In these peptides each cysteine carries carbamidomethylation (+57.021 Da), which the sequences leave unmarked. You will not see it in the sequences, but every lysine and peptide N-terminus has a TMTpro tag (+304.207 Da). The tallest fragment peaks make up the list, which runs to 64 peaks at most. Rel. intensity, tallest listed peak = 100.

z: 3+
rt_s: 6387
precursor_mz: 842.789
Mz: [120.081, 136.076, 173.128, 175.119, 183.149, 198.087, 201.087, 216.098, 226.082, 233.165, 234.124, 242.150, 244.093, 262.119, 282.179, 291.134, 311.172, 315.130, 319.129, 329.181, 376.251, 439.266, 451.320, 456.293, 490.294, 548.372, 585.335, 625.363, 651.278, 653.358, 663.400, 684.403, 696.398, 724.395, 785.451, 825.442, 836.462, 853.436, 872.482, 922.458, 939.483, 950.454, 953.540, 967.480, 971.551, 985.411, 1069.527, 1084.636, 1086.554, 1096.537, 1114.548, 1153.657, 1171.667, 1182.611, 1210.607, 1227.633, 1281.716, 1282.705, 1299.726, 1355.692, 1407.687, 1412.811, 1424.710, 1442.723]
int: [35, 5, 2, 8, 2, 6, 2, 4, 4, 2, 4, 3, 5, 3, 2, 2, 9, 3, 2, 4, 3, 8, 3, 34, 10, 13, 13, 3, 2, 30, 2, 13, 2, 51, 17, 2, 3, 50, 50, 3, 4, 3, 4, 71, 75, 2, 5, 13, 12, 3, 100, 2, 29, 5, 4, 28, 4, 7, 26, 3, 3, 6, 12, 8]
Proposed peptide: ANYAENFIQSIVSTVEPALR (confidence 0.99)
Elemental formula: C107[13C]7H181N27[15N]2O35
Matched intensity: 94%
From protein: Phosphoglucomutase-1 (Pgm1, P38652)
Position in protein: 33-52
Protein's organism: Rattus norvegicus
Observed mass: 2525.345 Da
Fragment annotation:
mz,ion
120.081,imm F
136.076,imm Y
175.119,y1
198.087,internal QS-H2O
201.087,internal AE
216.098,internal QS
226.082,internal EN-H2O
234.124,internal NF-CO
242.150,internal IQ
244.093,internal EN
262.119,internal NF
282.179,internal PAL
311.172,internal IQS-H2O
315.130,internal AEN
329.181,internal IQS
376.251,b1
439.266,y4-NH3
456.293,y4
490.294,b2
585.335,y5
625.363,a3
653.358,b3
684.403,y6
696.398,a4
724.395,b4
785.451,y7
825.442,a5
853.436,b5
872.482,y8
939.483,a6
950.454,b6-NH3
953.540,y9-H2O
967.480,b6
971.551,y9
1084.636,y10
1086.554,a7
1096.537,b7-H2O
1114.548,b7
1153.657,y11-H2O
1171.667,y11
1210.607,b8-NH3
1227.633,b8
1281.716,y12-H2O
1282.705,y12-NH3
1299.726,y12
1355.692,b9
1412.811,y13
1424.710,b10-H2O
1442.723,b10

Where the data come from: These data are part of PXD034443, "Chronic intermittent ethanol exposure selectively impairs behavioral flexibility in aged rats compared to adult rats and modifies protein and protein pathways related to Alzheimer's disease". The sample comes from Rattus norvegicus. Recorded for this sample: material: hippocampus; time: young adult (8 weeks old at start); tmt mix: ethanol gavage and water gavage rats; fraction: 17. The digesting enzyme was trypsin. Mass spectrometer used: Q Exactive HF.